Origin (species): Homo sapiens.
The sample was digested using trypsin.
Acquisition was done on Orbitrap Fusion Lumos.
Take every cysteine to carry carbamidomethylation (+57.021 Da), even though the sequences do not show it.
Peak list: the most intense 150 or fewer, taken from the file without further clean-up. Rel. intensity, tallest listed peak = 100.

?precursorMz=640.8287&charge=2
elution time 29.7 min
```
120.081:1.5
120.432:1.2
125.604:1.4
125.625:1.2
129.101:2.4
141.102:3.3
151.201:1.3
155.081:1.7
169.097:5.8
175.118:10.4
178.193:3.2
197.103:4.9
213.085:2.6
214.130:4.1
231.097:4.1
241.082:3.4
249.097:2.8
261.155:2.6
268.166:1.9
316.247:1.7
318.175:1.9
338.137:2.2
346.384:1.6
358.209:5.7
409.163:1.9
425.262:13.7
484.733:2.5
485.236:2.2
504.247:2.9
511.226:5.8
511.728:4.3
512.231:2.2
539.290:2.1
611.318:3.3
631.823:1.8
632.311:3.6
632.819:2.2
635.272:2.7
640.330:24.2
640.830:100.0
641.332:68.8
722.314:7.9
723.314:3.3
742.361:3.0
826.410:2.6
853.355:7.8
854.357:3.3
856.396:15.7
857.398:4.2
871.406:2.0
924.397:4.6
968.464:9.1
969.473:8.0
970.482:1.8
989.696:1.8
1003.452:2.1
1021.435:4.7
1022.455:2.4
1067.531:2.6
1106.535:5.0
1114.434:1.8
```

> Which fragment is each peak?
175.118 (y1); 197.103 (b2-NH3); 214.130 (b2); 425.262 (y3); 484.733 (y8 2+); 485.236 (y8 2+ isotope); 539.290 (b5); 611.318 (y5); 631.823 (prec-H2O 2+); 632.311 (prec-NH3 2+); 640.830 (prec 2+); 641.332 (prec 2+ isotope); 742.361 (y6); 856.396 (b8); 857.398 (b8 isotope); 871.406 (y7); 968.464 (y8); 969.473 (y8 isotope); 970.482 (y8 2nd isotope); 1067.531 (y9); 1106.535 (b10)

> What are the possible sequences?
GRVPEMADLHR (near certain)